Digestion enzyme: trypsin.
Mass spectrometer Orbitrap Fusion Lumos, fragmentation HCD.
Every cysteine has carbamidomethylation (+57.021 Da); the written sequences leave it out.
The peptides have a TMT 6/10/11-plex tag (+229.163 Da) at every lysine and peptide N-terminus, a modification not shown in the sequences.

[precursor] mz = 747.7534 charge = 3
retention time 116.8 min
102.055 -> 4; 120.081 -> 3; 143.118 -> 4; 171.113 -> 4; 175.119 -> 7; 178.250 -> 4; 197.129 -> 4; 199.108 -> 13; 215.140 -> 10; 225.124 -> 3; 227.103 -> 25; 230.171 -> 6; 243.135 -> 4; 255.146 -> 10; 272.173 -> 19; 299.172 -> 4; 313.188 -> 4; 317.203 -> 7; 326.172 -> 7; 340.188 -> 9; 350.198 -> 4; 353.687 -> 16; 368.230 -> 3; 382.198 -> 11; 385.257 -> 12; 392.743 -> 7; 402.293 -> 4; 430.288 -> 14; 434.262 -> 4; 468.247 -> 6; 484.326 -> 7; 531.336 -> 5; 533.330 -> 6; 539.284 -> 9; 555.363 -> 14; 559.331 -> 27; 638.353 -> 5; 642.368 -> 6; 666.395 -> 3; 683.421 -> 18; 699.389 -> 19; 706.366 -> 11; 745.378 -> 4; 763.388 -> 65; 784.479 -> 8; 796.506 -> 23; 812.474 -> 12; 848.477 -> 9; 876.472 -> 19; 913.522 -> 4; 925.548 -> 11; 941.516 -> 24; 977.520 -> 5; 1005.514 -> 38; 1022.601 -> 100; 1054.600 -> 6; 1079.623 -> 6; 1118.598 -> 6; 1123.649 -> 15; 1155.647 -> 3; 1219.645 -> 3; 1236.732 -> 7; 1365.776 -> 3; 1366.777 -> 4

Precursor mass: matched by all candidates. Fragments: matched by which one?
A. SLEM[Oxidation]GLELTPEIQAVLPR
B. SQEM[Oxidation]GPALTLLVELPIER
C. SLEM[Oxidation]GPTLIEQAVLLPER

A
b and y ions matched in the spectrum: 21 for A, 2 for B and 8 for C.

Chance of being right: 99%
Ions assigned: 1022.601 = y9; 763.388 = b5; 1005.514 = b7; 559.331 = b3; 227.103 = int(PE); 941.516 = b7-64; 796.506 = y7; 699.389 = b5-64; 272.173 = y2; 876.472 = b6; 683.421 = y6; 1123.649 = y10; 430.288 = b2; 555.363 = y5; 199.108 = int(TP); 812.474 = b6-64; 385.257 = y3; 706.366 = b4; 925.548 = y8; 215.140 = int(LT); 255.146 = y2-17; 340.188 = int(PEI); 539.284 = int(PEIQA); 848.477 = a6; 484.326 = y4; 175.119 = y1; 1236.732 = y11; 317.203 = b1; 1118.598 = b8; 468.247 = int(PEIQ); 1054.600 = b8-64; 230.171 = tag ion; 642.368 = b4-64; 638.353 = int(PEIQAV); 531.336 = a3; 977.520 = a7; 143.118 = int(GL-28); 243.135 = int(LE); 299.172 = int(QAV); 102.055 = imm E; 402.293 = a2; 197.129 = int(LT-18); 1366.777 = y12 isotope; 745.378 = b5-18; 171.113 = int(GL); 313.188 = int(IQA); 1219.645 = b9; 225.124 = int(LE-18); 1155.647 = b9-64; 666.395 = y6-17; 368.230 = y3-17; 1365.776 = y12